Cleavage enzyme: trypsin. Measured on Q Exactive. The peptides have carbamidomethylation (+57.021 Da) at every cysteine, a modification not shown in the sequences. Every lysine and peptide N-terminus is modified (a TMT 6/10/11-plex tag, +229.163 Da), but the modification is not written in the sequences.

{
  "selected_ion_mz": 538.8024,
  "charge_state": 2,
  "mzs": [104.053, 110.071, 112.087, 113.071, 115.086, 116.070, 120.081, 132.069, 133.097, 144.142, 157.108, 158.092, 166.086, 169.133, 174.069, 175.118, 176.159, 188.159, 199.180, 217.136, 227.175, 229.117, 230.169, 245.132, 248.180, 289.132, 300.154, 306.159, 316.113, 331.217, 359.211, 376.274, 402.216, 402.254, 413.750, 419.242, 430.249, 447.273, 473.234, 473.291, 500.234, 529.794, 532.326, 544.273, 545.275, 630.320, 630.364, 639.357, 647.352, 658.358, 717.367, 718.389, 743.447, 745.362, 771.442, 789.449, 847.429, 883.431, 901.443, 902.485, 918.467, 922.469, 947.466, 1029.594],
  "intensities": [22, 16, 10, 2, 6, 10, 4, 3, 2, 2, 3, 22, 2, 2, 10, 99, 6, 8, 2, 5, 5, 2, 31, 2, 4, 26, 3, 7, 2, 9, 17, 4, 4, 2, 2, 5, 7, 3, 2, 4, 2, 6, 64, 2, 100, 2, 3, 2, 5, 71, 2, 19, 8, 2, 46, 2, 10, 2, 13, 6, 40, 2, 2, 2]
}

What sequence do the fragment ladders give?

The precursor's neutral mass is 1075.590 Da, given m/z 538.8024 and charge 2+.

Series: y; read from: C-terminus; start: water plus a proton (19.018):
y1 175.118: +156.100 = R
y2 306.159: +131.041 = M
y3 419.242: +113.083 = L/I
y4 532.326: +113.084 = L/I
y5 647.352: +115.026 = D
y6 718.389: +71.037 = A
Delta (MH+ - last y): 358.21 = E with the terminal +229.16

The b series goes from the N-terminus, and its starting value is a proton (1.007):
b1 359.211: +358.204 = E with the terminal +229.16
b2 430.249: +71.038 = A
b3 545.275: +115.026 = D
b4 658.358: +113.083 = L/I
b5 771.442: +113.084 = L/I
b6 902.485: +131.043 = M
From the last b ion to the whole peptide (MH+, less water): 156.10 = R

EADLLMR matches; calculated mass 1075.590 Da. The masses do not tell L from I, so that choice is not read from the ladders.

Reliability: 99%
Identified fragments:
175.118  y1
306.159  y2
419.242  y3
532.326  y4
647.352  y5
718.389  y6
359.211  b1
430.249  b2
545.275  b3
658.358  b4
771.442  b5
902.485  b6
157.108  y1-H2O
158.092  y1-NH3
289.132  y2-NH3
402.216  y3-NH3
630.320  y5-NH3
331.217  a1
402.254  a2
630.364  a4
743.447  a5
529.794  prec-H2O^2+
199.180  int. LL-CO
217.136  int. LM-CO
227.175  int. LL
229.117  int. DL
245.132  int. LM
300.154  int. ADL
104.053  Imm-M
112.087  Imm-R-NH3
230.169  tag ion